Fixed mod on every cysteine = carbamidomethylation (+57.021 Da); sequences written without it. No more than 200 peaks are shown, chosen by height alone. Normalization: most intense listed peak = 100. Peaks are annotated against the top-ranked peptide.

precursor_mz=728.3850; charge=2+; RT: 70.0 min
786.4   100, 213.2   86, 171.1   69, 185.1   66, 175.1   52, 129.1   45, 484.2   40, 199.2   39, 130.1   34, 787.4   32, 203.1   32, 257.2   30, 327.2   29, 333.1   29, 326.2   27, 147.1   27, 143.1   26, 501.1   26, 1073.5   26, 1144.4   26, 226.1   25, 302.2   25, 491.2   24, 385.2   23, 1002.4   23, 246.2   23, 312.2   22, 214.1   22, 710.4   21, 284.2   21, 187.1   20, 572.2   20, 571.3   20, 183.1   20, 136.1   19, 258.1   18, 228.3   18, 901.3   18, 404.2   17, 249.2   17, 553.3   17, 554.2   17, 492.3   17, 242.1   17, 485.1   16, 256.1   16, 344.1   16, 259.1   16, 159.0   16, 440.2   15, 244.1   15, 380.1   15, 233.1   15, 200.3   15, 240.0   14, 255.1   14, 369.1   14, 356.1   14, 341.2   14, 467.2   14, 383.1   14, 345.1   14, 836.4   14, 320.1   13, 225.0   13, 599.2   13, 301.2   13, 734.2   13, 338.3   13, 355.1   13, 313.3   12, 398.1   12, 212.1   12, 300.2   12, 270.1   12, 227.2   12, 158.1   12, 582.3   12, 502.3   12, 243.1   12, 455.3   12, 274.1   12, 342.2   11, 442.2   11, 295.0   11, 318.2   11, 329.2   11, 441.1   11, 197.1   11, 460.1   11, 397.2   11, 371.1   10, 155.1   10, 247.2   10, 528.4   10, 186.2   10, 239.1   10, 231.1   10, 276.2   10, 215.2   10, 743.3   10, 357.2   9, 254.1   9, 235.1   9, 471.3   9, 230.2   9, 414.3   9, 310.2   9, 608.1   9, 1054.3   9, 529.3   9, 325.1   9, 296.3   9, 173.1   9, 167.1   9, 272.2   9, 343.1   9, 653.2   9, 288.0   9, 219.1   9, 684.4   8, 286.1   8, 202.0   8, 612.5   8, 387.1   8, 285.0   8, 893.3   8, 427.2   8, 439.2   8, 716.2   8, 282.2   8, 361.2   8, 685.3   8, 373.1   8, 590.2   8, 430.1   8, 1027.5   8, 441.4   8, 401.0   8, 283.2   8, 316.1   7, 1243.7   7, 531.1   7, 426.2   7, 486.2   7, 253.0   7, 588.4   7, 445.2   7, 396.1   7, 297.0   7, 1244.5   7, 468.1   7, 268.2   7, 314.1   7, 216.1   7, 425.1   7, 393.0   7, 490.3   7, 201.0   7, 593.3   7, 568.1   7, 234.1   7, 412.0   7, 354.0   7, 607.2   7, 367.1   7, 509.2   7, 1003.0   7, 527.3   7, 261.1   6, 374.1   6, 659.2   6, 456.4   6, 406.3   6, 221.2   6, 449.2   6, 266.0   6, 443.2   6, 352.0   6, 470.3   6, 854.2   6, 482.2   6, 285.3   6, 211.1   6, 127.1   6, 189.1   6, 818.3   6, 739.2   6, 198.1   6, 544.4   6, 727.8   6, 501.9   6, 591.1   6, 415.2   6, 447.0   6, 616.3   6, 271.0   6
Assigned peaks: {"158.1": "y1-17", "175.1": "y1", "185.1": "a2", "213.2": "b2", "276.2": "y2", "284.2": "a3", "312.2": "b3", "383.1": "b4", "404.2": "y3", "426.2": "a5", "484.2": "y4-17", "485.1": "y4-17 M+1", "527.3": "a6", "786.4": "y7", "787.4": "y7 M+1", "1002.4": "y9", "1073.5": "y10", "1144.4": "y11", "1243.7": "y12", "1244.5": "y12 M+1"}
Likeliest peptide: LVVAATDGPMPQTR
Estimated confidence: 0.99
Modifications: none | Elemental formula: C62H106N18O20S | Calculated monoisotopic mass: 1454.7551 Da | Mass error: +0.2 ppm | Matched intensity: 22% | Source protein: Elongation factor Tu (tufA, P0A6N3) | Protein positions: 104-117 | Organism: Escherichia coli | Observed mass: 1454.755 Da | Termini: one end was not made by the enzyme | Order taken from the database: L1-V2, T6-D7, G8-P11

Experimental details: The material is from Escherichia coli. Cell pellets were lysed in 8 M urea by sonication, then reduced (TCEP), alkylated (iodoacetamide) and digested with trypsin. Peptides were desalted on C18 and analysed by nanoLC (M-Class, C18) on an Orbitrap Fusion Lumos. Experimental condition: material: cells. The proteins had been digested by trypsin. These spectra were measured on Orbitrap Fusion Lumos. The fragment scans are low resolution (about ±0.5 m/z).